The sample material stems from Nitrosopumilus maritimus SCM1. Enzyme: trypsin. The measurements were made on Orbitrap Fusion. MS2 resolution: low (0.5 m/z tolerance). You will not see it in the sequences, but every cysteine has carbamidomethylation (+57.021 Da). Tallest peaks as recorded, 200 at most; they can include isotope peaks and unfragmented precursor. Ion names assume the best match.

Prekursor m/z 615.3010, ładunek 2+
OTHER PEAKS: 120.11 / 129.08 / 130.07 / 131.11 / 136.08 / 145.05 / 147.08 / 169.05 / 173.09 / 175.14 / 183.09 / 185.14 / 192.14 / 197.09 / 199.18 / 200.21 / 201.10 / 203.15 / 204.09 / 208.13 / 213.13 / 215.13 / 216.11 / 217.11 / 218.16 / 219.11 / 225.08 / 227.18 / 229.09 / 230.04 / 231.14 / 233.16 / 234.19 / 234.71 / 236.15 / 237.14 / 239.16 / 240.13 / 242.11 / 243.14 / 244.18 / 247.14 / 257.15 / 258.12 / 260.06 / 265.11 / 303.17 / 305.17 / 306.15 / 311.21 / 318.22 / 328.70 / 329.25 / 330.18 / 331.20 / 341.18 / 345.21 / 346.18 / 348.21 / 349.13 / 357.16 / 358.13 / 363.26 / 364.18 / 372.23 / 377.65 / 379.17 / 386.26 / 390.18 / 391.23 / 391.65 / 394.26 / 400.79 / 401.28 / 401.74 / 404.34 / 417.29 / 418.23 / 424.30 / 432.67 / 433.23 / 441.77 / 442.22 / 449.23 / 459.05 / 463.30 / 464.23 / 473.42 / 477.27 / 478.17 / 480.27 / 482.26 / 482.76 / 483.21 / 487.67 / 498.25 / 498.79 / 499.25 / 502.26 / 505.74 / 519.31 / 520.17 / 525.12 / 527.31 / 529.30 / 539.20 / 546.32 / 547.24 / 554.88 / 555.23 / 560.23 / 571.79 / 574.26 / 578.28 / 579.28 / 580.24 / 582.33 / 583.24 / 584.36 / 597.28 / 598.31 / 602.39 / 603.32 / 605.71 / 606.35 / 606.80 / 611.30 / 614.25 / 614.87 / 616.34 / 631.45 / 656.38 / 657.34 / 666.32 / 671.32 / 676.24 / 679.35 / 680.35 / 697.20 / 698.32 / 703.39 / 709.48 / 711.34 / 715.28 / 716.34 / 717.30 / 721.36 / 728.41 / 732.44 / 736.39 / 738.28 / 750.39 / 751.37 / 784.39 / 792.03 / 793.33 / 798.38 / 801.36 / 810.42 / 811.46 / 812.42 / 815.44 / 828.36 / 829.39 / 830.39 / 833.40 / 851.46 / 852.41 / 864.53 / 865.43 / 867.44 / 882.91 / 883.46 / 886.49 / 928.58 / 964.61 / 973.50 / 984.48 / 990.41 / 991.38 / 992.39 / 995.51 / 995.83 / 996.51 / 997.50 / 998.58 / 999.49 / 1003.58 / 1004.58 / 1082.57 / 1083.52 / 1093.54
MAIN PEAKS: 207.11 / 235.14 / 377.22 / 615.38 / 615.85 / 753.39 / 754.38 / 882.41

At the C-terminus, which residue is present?
Residue: arginine (R).

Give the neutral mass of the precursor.
From (m/z − 1.00728) × 2 we get 1228.587 Da.

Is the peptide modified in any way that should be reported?
None.

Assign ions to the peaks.
175.14 [y1 +R]; 391.23 [y3 +TD]; 519.31 [y4 +Q]; 656.38 [y5 +H]; 328.70 [y5^2+]; 753.39 [y6 +P]; 377.22 [y6^2+]; 882.41 [y7 +E]; 995.51 [y8 +I]; 235.14 [b2 +SF]; 348.21 [b3 +I]; 477.27 [b4 +E]; 574.26 [b5 +P]; 711.34 [b6 +H]; 330.18 [b3-H2O]; 207.11 [a2]; 449.23 [a4]; 120.11 [imm. F]; 478.17 [b4 isotope]; 657.34 [y5 isotope]; 754.38 [y6 isotope]

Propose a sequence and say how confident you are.
SFIEPHQTDR (prob. 99%)

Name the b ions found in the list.
b2, b3, b4, b5 and b6.

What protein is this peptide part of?
Amidophosphoribosyltransferase (purF, A9A5G6), residues 333 to 342.

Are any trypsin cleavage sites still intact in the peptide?
The peptide contains none.

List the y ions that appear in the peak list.
y1, y3, y4, y5, y6, y7 and y8.